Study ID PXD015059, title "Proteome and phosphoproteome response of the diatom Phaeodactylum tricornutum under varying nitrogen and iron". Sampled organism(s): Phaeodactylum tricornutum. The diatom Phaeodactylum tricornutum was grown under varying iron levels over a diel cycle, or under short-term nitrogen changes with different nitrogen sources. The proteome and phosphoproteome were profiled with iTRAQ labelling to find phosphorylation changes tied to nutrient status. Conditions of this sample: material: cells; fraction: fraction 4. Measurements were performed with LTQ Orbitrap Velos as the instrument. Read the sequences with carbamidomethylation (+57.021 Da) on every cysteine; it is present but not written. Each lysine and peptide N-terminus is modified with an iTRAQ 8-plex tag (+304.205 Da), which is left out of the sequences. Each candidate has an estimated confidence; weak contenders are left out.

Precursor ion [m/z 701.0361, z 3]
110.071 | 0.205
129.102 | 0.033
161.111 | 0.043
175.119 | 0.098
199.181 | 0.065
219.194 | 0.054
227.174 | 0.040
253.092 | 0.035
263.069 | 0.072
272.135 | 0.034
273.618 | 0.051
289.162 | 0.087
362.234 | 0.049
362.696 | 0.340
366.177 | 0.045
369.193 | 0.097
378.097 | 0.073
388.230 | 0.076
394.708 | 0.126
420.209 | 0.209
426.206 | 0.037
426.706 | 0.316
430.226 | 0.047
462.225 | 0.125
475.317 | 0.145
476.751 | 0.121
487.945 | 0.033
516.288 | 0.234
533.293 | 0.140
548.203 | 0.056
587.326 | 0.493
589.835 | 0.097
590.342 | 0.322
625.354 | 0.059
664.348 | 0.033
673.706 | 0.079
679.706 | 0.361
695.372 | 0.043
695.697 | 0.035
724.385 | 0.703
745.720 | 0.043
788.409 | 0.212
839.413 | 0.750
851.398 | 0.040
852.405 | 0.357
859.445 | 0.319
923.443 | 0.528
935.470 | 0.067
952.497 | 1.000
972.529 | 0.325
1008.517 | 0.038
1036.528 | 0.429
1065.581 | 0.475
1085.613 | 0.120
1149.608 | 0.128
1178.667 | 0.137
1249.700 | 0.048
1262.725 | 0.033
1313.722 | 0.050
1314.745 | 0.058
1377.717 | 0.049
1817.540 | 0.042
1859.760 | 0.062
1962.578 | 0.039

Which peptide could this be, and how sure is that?
GLDM(+15.99)DALIIDHAQVNR
Probability: 0.99

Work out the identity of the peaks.
110.07  immonium H
175.12  y1
199.18  int(LI-CO)
227.17  int(LI)
253.09  int(DH)
263.07  int(DM(+15.99))
272.14  y2-NH3
289.16  y2
362.23  b1
362.70  y6++
366.18  int(IDH)
378.10  int(DM(+15.99)D)
388.23  y3
420.21  y7++
475.32  b2
476.75  y8++
516.29  y4
533.29  y9++
587.33  y5
589.84  y10++
590.34  b3
625.35  y11++
679.71  prec-CH4SO+++
724.39  y6
788.41  b5-CH4SO
839.41  y7
852.41  b5
859.45  b6-CH4SO
923.44  b6
935.47  y8-NH3
952.50  y8
972.53  b7-CH4SO
1036.53  b7
1065.58  y9
1085.61  b8-CH4SO
1149.61  b8
1178.67  y10
1249.70  y11
1313.72  b10-CH4SO
1314.75  b10-CH4SO isotope
1377.72  b10

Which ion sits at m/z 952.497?
The m/z 952.497 peak is y8, meaning the last 8 residues (IDHAQVNR), charge 1+.